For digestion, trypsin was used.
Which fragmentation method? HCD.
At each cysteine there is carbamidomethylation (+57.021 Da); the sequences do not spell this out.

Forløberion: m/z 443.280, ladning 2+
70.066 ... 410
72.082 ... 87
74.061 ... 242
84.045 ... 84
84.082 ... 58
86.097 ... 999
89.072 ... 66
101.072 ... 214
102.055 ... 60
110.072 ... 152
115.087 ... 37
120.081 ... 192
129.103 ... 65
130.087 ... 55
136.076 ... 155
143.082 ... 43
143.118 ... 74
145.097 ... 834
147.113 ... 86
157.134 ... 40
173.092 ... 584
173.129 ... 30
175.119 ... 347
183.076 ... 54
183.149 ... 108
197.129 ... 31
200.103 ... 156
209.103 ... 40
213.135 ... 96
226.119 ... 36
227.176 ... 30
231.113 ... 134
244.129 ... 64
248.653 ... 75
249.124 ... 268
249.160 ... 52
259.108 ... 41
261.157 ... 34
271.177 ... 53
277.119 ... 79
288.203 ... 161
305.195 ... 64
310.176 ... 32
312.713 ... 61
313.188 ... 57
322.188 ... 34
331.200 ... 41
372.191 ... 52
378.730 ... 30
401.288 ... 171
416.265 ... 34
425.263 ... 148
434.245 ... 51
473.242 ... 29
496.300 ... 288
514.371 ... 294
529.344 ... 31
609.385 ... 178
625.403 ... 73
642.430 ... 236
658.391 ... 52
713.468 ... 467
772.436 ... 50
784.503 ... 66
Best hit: TAAQILIR
Assignment confidence: 99%
Elemental formula: C39H72N12O11; Calculated monoisotopic mass: 884.5444 Da; Intensity explained: 59%; Backbone bonds with an ion: 7 of 7; Residues whose order the peaks leave open: none
Ions assigned: {"a1": 74.06, "immonium Q-NH3": 84.05, "immonium L/I": 86.10, "immonium Q": 101.07, "internal AA-CO": 115.09, "internal AA": 143.08, "a2": 145.10, "b2": 173.09, "y1": 175.12, "internal AQ": 200.10, "b3-H2O": 226.12, "internal IL": 227.18, "b3": 244.13, "y2-NH3": 271.18, "y2": 288.20, "internal AQI": 313.19, "b4": 372.19, "y3": 401.29, "y4": 514.37, "y5-NH3": 625.40, "y5": 642.43, "y6": 713.47, "y7": 784.50}